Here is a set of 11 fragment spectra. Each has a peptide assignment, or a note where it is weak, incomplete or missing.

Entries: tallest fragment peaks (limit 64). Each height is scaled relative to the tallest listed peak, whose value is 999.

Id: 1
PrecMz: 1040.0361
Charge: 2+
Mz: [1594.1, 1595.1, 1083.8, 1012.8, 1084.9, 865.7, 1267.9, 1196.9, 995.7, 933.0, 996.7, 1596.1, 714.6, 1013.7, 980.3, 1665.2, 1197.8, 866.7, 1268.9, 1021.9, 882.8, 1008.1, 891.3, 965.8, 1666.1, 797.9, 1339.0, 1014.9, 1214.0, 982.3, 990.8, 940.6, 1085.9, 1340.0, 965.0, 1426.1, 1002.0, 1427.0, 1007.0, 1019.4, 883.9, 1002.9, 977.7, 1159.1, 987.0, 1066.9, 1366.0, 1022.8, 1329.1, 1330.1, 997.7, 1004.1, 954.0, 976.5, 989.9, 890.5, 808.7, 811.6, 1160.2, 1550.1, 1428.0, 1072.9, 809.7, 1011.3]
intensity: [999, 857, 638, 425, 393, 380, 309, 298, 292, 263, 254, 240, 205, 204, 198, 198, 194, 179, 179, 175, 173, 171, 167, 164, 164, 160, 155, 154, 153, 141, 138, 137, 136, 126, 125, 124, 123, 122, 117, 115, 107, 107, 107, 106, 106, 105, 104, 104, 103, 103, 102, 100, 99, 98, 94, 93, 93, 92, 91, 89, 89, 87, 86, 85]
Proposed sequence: ITAQAPASAAIAFGSEMSGGIK via the M+1 peak [99%]
Modified residues: none; Elemental formula: C90H148N24O30S; Explained intensity: 60%; Residues the ladder does not order: I1-T2, A3-Q4, P6-A7, S15-K22
Assignments:
808.7 y8+
865.7 y9+
1012.8 y10+
1083.8 y11+
1196.9 y12+
1267.9 y13+
1339.0 y14+
1426.1 y15+
1594.1 y17+
1665.2 y18+
933.0 y20++
811.6 b9+
882.8 b10+
1066.9 b12+
1214.0 b13+
977.7 b11-H2O+
995.7 b11+ or y10-NH3+
866.7 y9+ isotope
883.9 b10+ isotope
1013.7 y10+ isotope
1084.9 y11+ isotope
1197.8 y12+ isotope
1268.9 y13+ isotope
1427.0 y15+ isotope
1595.1 y17+ isotope
1666.1 y18+ isotope

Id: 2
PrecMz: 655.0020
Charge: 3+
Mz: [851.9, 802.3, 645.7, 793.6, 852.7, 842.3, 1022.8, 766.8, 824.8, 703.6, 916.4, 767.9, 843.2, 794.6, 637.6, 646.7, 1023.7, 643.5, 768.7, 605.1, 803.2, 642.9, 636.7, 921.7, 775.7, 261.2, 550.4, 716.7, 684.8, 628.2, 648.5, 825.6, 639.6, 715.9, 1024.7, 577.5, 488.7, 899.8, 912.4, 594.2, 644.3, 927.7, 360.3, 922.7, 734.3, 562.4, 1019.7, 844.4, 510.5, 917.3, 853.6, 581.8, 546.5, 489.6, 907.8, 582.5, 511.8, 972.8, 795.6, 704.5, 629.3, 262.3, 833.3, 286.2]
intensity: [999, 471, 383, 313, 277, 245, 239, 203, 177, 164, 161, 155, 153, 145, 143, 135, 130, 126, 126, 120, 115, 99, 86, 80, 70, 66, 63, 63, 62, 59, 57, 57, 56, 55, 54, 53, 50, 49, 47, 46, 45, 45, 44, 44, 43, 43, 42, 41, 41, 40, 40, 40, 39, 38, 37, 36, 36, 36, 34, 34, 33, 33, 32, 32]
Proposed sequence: MEVATDEPFTPIKQ[Deamidated]DIK [65%]; MEVATDEPFTPIKQDIK via the M+1 peak [25%]
The 1 Da shift has two readings: isotope or deamidation.
Assignments for the leading candidate:
842.3 y7+
766.8 y13++
802.3 y14++
851.9 y15++
916.4 y16++
261.2 b2+
360.3 b3+
793.6 y14-H2O++
843.2 y7+ isotope

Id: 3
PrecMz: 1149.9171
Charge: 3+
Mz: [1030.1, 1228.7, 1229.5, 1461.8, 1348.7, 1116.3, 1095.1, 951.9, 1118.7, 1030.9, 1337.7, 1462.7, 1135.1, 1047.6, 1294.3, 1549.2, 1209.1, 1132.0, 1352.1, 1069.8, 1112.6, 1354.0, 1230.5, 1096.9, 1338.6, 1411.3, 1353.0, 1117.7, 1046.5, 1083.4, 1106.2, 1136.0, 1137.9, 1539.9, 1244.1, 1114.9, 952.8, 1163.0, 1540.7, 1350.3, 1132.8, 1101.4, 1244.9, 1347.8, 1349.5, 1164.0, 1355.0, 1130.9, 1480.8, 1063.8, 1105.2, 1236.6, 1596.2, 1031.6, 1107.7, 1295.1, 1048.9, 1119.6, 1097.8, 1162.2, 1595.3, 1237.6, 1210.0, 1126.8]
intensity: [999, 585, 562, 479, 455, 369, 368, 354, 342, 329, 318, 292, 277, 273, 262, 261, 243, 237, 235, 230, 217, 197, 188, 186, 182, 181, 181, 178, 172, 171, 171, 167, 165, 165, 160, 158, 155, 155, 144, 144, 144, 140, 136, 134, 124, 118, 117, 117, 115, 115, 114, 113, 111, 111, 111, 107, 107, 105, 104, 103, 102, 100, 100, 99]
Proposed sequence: LQQGVTFSGLVEPEDDSLDQ[Deamidated]LAYLGPELEKR [40%]
Assignments:
1046.5 y18++
1095.1 y19++
1209.1 y21++
1294.3 y23++
1337.7 y24++
1411.3 y25++
1461.8 y26++
1539.9 y28++
1112.6 b11-H2O+ or y30+++

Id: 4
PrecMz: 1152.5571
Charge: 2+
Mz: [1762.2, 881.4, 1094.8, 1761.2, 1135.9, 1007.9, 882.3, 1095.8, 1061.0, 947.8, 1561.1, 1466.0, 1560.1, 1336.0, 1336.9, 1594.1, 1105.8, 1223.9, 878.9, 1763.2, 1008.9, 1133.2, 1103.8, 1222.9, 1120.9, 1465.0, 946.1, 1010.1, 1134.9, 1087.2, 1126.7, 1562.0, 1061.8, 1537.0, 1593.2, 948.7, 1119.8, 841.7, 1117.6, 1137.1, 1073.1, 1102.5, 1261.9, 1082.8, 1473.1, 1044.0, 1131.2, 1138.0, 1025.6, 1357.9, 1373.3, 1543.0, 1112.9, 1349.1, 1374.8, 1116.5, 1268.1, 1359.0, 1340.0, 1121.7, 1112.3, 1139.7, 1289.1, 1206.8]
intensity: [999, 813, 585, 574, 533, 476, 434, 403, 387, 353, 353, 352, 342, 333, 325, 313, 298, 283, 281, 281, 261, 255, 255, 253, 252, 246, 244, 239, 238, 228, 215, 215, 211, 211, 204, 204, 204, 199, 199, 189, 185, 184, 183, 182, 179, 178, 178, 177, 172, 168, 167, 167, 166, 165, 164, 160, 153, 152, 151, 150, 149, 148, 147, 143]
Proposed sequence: ALTEEPAGAELQFDQGDNITGK [60%]
Assignments:
947.8 y9+
1094.8 y10+
1222.9 y11+
1336.0 y12+
1465.0 y13+
1593.2 y15+
1761.2 y17+
1082.8 b11+
1357.9 b13+
1473.1 b14+
1340.0 b13-H2O+
948.7 y9+ isotope
1095.8 y10+ isotope
1336.9 y12+ isotope
1359.0 b13+ isotope

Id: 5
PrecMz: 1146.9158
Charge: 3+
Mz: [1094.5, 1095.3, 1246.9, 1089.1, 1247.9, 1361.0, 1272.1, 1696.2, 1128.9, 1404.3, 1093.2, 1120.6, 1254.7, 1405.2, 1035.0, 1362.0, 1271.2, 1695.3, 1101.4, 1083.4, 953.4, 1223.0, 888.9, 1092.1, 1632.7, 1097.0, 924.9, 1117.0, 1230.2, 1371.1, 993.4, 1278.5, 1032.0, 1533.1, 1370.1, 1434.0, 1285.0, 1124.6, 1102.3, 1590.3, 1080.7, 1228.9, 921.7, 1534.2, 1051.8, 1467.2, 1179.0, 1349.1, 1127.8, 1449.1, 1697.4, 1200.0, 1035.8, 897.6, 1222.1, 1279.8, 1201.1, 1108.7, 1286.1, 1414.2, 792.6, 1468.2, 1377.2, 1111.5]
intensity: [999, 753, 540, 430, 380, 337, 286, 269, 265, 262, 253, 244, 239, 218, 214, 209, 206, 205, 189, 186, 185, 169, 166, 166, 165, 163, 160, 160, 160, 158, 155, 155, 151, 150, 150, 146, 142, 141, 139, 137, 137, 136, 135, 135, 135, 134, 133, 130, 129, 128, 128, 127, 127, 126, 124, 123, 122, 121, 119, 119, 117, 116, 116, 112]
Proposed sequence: GVPWTSIRPVYIYGPLNYN[Deamidated]PVEEWFFHR via the M+1 peak [50%]; GVPWTSIRPVYIYGPLN[Deamidated]YNPVEEWFFHR via the M+1 peak [25%]
Assignments for the leading candidate:
792.6 y5+
921.7 y6+
1246.9 y9+
1223.0 y19++
1271.2 y20++
897.6 b8+
1370.1 b12+
1533.1 b13+
1590.3 b14+
1097.0 b19++
1228.9 y9-H2O+ or a11+
1632.7 b27++ or y26-H2O++
1247.9 y9+ isotope
1371.1 b12+ isotope
1534.2 b13+ isotope

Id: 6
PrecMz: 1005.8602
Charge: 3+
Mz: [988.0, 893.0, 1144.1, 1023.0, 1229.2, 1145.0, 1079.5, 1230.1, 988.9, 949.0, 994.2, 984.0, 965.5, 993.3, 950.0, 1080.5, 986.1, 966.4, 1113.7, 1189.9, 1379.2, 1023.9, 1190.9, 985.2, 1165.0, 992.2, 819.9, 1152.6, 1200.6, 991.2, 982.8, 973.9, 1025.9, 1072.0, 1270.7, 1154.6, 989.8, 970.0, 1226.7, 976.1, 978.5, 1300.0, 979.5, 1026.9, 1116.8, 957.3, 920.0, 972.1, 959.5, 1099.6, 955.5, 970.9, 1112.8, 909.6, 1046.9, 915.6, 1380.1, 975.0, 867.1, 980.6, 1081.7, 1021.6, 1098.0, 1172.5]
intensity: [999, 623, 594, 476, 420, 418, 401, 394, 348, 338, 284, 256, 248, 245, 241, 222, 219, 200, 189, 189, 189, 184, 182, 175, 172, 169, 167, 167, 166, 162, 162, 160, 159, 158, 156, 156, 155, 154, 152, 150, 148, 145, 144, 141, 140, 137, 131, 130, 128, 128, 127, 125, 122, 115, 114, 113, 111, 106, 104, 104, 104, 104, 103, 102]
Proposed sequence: EQNGEGIELFLGN[Deamidated]AGTAMRPLTAAVAVAGR via the M+1 peak [35%]
Assignments:
893.0 y19++
1023.0 y21++
1079.5 y22++
1144.1 y23++
1200.6 y24++
1229.2 y25++
1379.2 y28++

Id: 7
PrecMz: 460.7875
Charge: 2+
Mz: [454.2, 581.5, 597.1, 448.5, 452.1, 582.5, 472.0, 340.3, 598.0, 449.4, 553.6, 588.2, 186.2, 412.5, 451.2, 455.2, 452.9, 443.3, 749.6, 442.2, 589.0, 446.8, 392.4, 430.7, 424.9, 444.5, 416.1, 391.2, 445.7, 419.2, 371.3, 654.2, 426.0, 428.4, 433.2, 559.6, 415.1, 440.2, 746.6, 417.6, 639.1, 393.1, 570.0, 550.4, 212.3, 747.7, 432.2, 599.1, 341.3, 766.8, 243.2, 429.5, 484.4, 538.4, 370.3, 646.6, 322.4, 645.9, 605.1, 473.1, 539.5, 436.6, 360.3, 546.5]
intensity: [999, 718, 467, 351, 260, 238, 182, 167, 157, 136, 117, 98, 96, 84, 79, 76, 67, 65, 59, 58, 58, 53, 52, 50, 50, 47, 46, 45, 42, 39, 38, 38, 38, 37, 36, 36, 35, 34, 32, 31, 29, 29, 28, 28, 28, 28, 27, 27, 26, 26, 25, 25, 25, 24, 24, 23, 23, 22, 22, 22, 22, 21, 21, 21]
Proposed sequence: PGGKPLPVR [99%]
Modified residues: none; Elemental formula: C42H73N13O10; Explained intensity: 22%; Residues the ladder does not order: G2-K4, P5-L6, P7-R9
Assignments:
371.3 y3+
581.5 y5+
412.5 y8++
340.3 b4+
550.4 b6+
419.2 b5-H2O+
582.5 y5+ isotope

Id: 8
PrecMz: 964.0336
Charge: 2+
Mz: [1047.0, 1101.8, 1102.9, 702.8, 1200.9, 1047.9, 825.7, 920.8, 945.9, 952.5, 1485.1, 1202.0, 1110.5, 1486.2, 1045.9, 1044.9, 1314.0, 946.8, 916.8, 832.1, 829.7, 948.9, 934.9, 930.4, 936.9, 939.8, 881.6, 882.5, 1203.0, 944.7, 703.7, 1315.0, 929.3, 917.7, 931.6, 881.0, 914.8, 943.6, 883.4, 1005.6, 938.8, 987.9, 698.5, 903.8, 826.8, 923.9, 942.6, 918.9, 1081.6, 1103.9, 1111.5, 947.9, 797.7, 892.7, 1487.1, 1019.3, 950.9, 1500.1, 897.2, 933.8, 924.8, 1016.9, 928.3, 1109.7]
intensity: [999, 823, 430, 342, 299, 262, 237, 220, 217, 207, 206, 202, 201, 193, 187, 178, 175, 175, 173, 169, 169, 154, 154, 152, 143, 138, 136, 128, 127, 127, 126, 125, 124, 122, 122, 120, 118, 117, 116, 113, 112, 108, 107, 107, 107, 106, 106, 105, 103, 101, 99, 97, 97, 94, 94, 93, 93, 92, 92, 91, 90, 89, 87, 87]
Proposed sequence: IQGQWLVGGASNTGGIVLR via the M+1 peak [80%]
Assignments:
829.7 y8+
916.8 y9+
1044.9 y11+
1101.8 y12+
1200.9 y13+
1314.0 y14+
1500.1 y15+
825.7 b7+
939.8 b9+
797.7 a7+
826.8 b7+ isotope
917.7 y9+ isotope
1102.9 y12+ isotope
1202.0 y13+ isotope
1315.0 y14+ isotope

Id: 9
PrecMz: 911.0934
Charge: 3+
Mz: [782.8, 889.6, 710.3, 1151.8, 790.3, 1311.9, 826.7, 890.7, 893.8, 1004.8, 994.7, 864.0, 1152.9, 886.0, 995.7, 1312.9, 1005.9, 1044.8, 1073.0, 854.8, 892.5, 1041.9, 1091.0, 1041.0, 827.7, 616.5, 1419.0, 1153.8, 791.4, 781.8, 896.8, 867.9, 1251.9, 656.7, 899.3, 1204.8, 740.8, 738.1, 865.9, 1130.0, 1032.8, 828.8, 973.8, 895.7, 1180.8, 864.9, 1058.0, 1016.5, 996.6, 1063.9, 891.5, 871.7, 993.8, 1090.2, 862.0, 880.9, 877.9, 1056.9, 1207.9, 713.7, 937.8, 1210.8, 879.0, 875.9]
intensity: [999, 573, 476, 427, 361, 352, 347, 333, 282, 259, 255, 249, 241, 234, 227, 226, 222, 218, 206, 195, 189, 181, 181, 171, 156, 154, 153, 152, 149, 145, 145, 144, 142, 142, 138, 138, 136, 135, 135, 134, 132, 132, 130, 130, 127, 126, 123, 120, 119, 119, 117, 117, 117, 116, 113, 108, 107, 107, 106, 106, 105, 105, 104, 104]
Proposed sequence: DRPDPVTN[Deamidated]EWTPAVFDPAAVDNM[Oxidation]R via the M+1 peak [70%]; DRPDPVTNEWTPAVFDPAAVDNM[Oxidation]R via the M+2 peak [20%]
The 1 Da shift has two readings: isotope or deamidation.
Protein: glycerol-3-phosphate 1-O-acyltransferase (SELMODRAFT_132845, D8T681)
Assignments for the leading candidate:
889.6 y8+
1004.8 y9+
1151.8 y10+
1419.0 y13+
710.3 y13++
896.8 b8+
790.3 b14++
1091.0 b20++
781.8 b7+ or b14-H2O++
890.7 y8+ isotope
1152.9 y10+ isotope

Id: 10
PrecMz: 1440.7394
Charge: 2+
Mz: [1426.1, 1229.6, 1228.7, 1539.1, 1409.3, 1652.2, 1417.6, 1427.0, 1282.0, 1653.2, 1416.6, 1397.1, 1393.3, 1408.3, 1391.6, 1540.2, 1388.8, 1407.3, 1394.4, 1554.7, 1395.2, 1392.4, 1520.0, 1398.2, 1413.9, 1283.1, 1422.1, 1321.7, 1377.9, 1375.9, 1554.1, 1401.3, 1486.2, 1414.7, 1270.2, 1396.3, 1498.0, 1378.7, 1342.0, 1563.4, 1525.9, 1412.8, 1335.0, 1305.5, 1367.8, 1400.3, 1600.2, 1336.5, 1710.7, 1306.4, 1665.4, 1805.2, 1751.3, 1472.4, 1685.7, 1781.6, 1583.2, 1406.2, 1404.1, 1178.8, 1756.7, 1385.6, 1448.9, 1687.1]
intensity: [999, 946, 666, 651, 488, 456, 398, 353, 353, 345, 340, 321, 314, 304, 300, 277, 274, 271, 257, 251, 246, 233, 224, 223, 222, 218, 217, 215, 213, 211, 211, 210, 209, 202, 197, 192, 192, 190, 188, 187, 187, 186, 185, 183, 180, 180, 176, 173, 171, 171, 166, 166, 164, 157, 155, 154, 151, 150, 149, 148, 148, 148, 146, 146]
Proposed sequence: not identified

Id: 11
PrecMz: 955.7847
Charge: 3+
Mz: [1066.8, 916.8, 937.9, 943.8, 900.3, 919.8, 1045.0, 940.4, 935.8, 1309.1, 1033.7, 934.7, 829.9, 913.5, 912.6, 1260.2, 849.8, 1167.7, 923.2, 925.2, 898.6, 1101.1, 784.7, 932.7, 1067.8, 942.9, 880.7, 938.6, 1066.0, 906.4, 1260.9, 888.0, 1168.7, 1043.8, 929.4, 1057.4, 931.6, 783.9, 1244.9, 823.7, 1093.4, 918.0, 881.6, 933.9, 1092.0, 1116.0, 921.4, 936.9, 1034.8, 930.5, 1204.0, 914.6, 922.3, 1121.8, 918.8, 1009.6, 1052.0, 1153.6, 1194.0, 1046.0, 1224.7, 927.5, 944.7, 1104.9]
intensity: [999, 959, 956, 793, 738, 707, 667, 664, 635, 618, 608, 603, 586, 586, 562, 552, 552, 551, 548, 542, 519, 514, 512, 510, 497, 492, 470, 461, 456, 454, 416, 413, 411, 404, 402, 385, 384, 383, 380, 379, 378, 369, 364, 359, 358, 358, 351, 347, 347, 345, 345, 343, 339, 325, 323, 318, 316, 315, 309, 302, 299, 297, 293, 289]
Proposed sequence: LM[Oxidation]WNPEFVTDYTAITGEGAEYIAEK via the M+1 peak [55%]; LM[Oxidation]WN[Deamidated]PEFVTDYTAITGEGAEYIAEK [15%]
The 1 Da shift has two readings: isotope or deamidation.
Assignments for the leading candidate:
823.7 y7+
880.7 y8+
1009.6 y9+
1066.8 y10+
1167.7 y11+
916.8 y17++
934.7 b7+
1033.7 b8+
849.8 b14++
900.3 b15++
1057.4 b19++
1121.8 b20++
1034.8 b8+ isotope
1067.8 y10+ isotope
1168.7 y11+ isotope

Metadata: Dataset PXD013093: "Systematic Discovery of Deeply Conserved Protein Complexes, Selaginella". Sample origin: Selaginella moellendorffii. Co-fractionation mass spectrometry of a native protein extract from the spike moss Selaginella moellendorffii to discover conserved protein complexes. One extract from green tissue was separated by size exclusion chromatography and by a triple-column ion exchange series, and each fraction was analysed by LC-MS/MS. The proteins had been digested by trypsin. Instrument for these spectra: Orbitrap Fusion Lumos. Low-resolution MS/MS; allow 0.5 m/z on fragment masses.